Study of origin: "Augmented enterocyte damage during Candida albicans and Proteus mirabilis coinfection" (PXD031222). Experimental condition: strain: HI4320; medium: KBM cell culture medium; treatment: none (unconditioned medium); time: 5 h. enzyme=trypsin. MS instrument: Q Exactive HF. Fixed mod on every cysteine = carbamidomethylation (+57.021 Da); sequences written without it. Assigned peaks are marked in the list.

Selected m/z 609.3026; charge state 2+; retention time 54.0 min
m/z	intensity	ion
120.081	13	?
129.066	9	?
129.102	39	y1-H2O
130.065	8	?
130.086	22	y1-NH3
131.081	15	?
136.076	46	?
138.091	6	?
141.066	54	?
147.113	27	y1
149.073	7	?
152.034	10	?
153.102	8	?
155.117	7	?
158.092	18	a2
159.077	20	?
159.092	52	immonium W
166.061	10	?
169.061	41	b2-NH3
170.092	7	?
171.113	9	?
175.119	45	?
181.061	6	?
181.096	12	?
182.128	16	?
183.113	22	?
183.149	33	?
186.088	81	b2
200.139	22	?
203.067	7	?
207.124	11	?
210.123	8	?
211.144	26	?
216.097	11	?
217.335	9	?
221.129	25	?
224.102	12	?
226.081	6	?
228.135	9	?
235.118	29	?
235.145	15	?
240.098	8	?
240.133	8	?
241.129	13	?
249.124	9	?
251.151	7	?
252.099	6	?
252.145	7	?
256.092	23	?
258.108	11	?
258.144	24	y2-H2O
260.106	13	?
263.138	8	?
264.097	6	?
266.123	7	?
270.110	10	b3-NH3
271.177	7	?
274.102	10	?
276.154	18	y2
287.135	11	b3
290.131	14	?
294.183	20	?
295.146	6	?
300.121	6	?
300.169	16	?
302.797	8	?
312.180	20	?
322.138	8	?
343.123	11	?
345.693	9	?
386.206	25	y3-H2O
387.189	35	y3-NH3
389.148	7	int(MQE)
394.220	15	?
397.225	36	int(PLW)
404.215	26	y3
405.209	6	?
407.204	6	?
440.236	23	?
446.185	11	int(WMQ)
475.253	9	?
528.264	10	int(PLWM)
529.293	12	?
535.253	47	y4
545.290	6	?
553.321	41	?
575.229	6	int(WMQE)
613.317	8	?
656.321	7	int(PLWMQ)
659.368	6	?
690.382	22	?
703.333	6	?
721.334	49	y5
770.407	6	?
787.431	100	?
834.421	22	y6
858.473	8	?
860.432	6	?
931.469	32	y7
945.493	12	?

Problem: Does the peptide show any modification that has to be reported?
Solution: No modifications to list.

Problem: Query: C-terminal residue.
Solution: Lysine, written K.

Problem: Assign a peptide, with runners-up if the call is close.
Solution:
* ANTPLWMQEK | 99%